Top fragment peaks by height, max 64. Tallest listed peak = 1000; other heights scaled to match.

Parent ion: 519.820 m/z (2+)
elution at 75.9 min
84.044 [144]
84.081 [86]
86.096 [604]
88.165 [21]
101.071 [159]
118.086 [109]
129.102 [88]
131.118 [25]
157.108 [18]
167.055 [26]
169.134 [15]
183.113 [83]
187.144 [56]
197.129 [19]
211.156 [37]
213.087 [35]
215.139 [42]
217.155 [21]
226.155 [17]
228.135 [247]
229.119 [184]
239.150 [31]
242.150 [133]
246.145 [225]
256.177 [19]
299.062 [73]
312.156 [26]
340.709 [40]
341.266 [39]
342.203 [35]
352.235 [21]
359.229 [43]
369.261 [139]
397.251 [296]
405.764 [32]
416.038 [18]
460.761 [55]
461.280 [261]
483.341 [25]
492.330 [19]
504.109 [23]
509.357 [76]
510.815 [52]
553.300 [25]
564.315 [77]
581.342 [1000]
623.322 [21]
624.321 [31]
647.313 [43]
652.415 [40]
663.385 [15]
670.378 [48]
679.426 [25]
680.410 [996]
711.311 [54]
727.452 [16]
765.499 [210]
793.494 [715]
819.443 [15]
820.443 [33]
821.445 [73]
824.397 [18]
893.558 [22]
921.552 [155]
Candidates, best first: {"RVLPDVLQV": "99%"}
Mods: none
Explained intensity: 84%
Protein: Immunoglobulin superfamily member 8 (IGSF8, Q969P0)
Position in protein: 147-155
Observed mass: 1037.625 Da
Residues whose order the peaks leave open: R1-V2, P4-D5
Fragment ions:
84.044 [144] = immonium Q-NH3
84.081 [86] = unknown
86.096 [604] = immonium L/I
88.165 [21] = unknown
101.071 [159] = immonium Q
118.086 [109] = y1
129.102 [88] = unknown
131.118 [25] = unknown
157.108 [18] = unknown
167.055 [26] = unknown
169.134 [15] = unknown
183.113 [83] = unknown
187.144 [56] = unknown
197.129 [19] = unknown
211.156 [37] = unknown
213.087 [35] = internal PD
215.139 [42] = unknown
217.155 [21] = unknown
226.155 [17] = unknown
228.135 [247] = y2-H2O
229.119 [184] = y2-NH3
239.150 [31] = b2-NH3
242.150 [133] = internal LQ
246.145 [225] = y2
256.177 [19] = b2
299.062 [73] = unknown
312.156 [26] = internal PDV
340.709 [40] = b6^2+
341.266 [39] = a3
342.203 [35] = y3-NH3
352.235 [21] = b3-NH3
359.229 [43] = y3
369.261 [139] = b3
397.251 [296] = b7^2+
405.764 [32] = unknown
416.038 [18] = unknown
460.761 [55] = unknown
461.280 [261] = b8^2+
483.341 [25] = unknown
492.330 [19] = unknown
504.109 [23] = unknown
509.357 [76] = unknown
510.815 [52] = parent-H2O^2+
553.300 [25] = internal PDVLQ
564.315 [77] = b5-NH3
581.342 [1000] = b5
623.322 [21] = unknown
624.321 [31] = unknown
647.313 [43] = unknown
652.415 [40] = a6
663.385 [15] = b6-NH3
670.378 [48] = y6
679.426 [25] = unknown
680.410 [996] = b6
711.311 [54] = unknown
727.452 [16] = unknown
765.499 [210] = a7
793.494 [715] = b7
819.443 [15] = unknown
820.443 [33] = unknown
821.445 [73] = unknown
824.397 [18] = unknown
893.558 [22] = a8
921.552 [155] = b8

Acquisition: Sample: Homo sapiens. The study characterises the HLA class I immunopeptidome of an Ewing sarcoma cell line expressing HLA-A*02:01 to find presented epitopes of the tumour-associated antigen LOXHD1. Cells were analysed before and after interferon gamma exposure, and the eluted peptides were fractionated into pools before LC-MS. Recorded for this sample: run type: fraction series; strain: SK-N-MC expressing HLA-A*02:01; material: cells; health: Ewing sarcoma; treatment: interferon gamma; dose: 100 IU/mL; time: 24 h; extract: HLA class I peptides (bb7.2 immunoprecipitation); fraction: 5. Enzyme field: none; sample not digested. Data were collected with HCD fragmentation on Orbitrap Fusion.